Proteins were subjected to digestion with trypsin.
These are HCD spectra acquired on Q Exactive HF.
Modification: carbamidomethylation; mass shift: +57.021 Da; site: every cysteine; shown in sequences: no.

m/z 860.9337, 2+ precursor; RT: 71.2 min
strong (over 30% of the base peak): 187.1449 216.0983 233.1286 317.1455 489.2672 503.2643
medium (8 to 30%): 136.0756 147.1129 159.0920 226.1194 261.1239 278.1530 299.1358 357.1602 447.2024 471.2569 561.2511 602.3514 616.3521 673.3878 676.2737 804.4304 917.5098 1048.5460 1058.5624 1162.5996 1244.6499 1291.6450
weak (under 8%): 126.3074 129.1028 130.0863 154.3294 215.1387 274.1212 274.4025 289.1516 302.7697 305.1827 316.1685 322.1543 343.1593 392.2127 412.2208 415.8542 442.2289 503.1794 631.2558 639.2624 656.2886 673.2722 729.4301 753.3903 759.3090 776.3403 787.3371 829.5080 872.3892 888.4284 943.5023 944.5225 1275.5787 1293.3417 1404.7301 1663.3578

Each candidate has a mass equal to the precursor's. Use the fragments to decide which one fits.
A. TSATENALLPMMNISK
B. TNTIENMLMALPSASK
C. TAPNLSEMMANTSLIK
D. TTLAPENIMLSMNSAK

Candidate B.

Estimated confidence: 0.99
Peak annotations: {"y1": 147.11, "y3": 305.18, "y4": 392.21, "y5": 489.27, "y6": 602.35, "y7": 673.39, "y8": 804.43, "y9": 917.51, "y10": 1048.55, "y11": 1162.60, "y12": 1291.65, "y13": 1404.73, "y14^2": 753.39, "b2": 216.10, "b3": 317.15, "y1-H2O": 129.10, "y1-NH3": 130.09, "y5-H2O": 471.26, "b3-H2O": 299.14, "b4-H2O": 412.22, "b6-NH3": 656.29, "b7-NH3": 787.34, "a3": 289.15, "int TI-CO": 187.14, "int TI": 215.14, "int LMA": 316.17, "int PSAS": 343.16}